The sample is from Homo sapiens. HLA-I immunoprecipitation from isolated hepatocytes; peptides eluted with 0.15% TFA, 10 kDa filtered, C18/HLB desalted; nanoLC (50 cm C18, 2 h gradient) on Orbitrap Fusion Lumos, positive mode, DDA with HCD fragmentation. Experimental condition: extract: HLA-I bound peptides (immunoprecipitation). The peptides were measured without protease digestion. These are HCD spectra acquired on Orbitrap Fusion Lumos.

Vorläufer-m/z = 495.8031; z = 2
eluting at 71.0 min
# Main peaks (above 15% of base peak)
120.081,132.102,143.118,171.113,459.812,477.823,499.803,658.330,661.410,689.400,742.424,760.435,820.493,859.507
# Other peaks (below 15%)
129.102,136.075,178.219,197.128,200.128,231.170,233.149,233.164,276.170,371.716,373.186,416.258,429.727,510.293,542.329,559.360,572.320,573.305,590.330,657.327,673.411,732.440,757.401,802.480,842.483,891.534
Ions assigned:
b7	760.44
y1	132.10
b7-H2O	742.42
a2	143.12
b2	171.11
y7	820.49
F immonium	120.08
b8	859.51
b5	559.36
a7	732.44
y8	891.53
y7-H2O	802.48
b5-NH3	542.33
b7-H2O++	371.72
b8-NH3	842.48
y2	231.17
int. FK	276.17
Rank 1: VAFKINSVI
Confidence in the match: 0.99
Mass error: +0.7 ppm
Protein match: S-adenosylmethionine-dependent nucleotide dehydratase RSAD2 (RSAD2, Q8WXG1)
Residues: 216-224
Species: Homo sapiens
Order not shown by the fragments: F3-I5, N6-S7